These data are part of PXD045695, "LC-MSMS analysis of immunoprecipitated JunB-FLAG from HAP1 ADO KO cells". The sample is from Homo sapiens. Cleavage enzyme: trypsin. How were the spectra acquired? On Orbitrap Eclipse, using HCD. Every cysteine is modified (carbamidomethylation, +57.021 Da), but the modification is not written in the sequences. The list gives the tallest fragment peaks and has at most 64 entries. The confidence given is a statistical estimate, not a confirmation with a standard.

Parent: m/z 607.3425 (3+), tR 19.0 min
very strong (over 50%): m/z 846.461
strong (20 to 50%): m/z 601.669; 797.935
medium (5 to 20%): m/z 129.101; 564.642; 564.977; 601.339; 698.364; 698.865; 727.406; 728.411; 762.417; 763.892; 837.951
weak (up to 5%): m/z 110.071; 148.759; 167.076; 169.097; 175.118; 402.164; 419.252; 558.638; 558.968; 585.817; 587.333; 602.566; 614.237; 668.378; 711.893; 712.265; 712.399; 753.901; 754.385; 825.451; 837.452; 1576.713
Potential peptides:
  KPATSYVRTTINKNAR	90%
Precursor error: -0.4 ppm | Protein match: Large ribosomal subunit protein eL28 (RPL28, P46779) | Taxon: Homo sapiens | Stretches of unproven order: Y6-A15
Assigned peaks: 169.097 -> internal PA | 175.118 -> y1 | 564.642 -> y15+++ | 564.977 -> y15+++ iso1 | 601.339 -> precursor-H2O+++ | 601.669 -> precursor-NH3+++ | 668.378 -> y11++ | 711.893 -> y12++ | 712.399 -> y12++ iso1 | 753.901 -> y13-NH3++ | 762.417 -> y13++ | 797.935 -> y14++ | 837.452 -> y15-H2O++ | 837.951 -> y15-NH3++ | 846.461 -> y15++